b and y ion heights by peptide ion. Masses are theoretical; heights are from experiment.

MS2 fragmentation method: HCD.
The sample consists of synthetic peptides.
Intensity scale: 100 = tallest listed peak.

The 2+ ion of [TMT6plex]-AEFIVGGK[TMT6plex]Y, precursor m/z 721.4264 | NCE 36
301.207	37	b1
430.250	84	b2
539.339	12	y2
577.318	100	b3
596.361	22	y3
630.889	23	b8++
653.382	91	y4
690.402	92	b4
752.450	72	y5
789.471	45	b5
846.492	15	b6
865.534	28	y6
903.514	9	b7
1012.603	22	y7
1141.646	16	y8

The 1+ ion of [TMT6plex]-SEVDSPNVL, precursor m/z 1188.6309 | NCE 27
317.202	3	b1
442.266	5	y4
446.245	13	b2
529.298	2	y5
545.313	19	b3
660.340	100	b4
747.372	70	b5
844.425	3	b6
958.468	22	b7
1057.536	50	b8

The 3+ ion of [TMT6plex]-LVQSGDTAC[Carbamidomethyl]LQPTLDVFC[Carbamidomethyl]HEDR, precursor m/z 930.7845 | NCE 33
175.119	12	y1
290.146	9	y2
343.254	9	b1
358.643	2	y5++
419.188	6	y3
432.177	5	y6++
442.323	16	b2
481.711	6	y7++
539.225	6	y8++
556.247	11	y4
570.381	26	b3
595.767	7	y9++
646.290	5	y10++
657.413	11	b4
694.817	49	y11++
714.435	7	b5
716.278	15	y5
815.388	2	y13++
829.462	31	b6
863.346	22	y6
930.509	100	b7
962.415	19	y7
1001.547	54	b8
1077.442	19	y8
1161.577	32	b9
1190.526	10	y9
1274.661	16	b10
1291.574	8	y10
1308.617	1	b21++
1388.626	78	y11
1402.720	17	b11
1516.685	5	y12
1629.769	3	y13

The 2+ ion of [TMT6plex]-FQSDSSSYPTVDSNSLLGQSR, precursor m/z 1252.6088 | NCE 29
175.119	8	y1
262.151	3	y2
377.239	24	b1
390.210	3	y3
447.231	15	y4
505.297	19	b2
560.315	8	y5
592.329	9	b3
673.399	7	y6
707.356	72	b4
760.431	8	y7
794.388	13	b5
874.474	4	y8
881.420	16	b6
961.506	100	y9
968.452	28	b7
1064.493	2	y20++
1076.533	21	y10
1131.516	69	b8
1175.601	4	y11
1228.568	7	b9
1276.649	5	y12
1329.616	9	b10
1373.702	80	y13
1428.684	11	b11
1536.765	15	y14
1543.711	48	b12
1623.797	10	y15
1744.786	2	b14
1797.861	36	y17
1831.818	2	b15
1912.888	4	y18
1944.902	3	b16
1999.920	7	y19

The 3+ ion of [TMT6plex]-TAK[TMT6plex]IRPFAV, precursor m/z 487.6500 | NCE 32
118.086	40	y1
189.123	40	y2
380.260	100	b3++
433.245	20	y4
436.802	60	b4++
514.853	60	b5++
565.866	20	y8++

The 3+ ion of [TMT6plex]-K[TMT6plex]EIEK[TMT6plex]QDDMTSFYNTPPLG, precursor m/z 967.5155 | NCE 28
189.123	1	y2
286.176	13	y3
383.229	100	y4
484.277	6	y5
587.428	1	b1
722.461	2	b6++
779.974	8	b7++
837.487	10	b8++
903.008	1	b9++
953.532	4	b10++
997.048	4	b11++
1070.582	7	b12++
1152.113	12	b13++
1209.135	25	b14++
1259.659	47	b15++

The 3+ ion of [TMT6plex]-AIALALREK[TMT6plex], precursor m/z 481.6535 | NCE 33
253.163	9	y2++
301.207	26	b1
331.213	13	y3++
376.276	57	y1
387.755	13	y4++
414.291	22	b2
423.274	9	y5++
469.821	39	b7++
479.816	9	y6++
485.328	83	b3
505.318	100	y2
515.335	26	y7++
534.342	13	b8++
571.877	52	y8++
598.413	83	b4
669.450	96	b5
782.534	9	b6

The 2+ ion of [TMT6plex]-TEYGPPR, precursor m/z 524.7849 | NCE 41
175.119	23	y1
272.172	6	y2
331.218	14	b1
369.224	9	y3
426.246	12	y4
460.260	52	b2
589.309	28	y5
623.324	19	b3
680.345	100	b4
718.352	8	y6
777.398	3	b5

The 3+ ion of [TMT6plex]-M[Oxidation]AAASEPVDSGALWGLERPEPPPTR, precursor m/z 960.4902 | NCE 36
175.119	6	y1
276.167	1	y2
373.219	1	y3
377.206	2	b1
448.243	1	b2
470.272	1	y4
475.264	5	y8++
519.280	2	b3
567.325	32	y5
590.317	3	b4
624.838	1	y11++
677.349	1	b5
717.878	1	y12++
793.420	5	y7
806.392	5	b6
838.449	2	y15++
881.965	27	y16++
939.479	100	y17++
949.521	1	y8
1037.539	13	y19++
1102.061	4	y20++
1117.540	2	b9
1145.577	5	y21++
1157.073	3	b20++
1181.095	5	y22++
1216.614	5	y23++
1252.132	7	y24++
1332.630	1	b12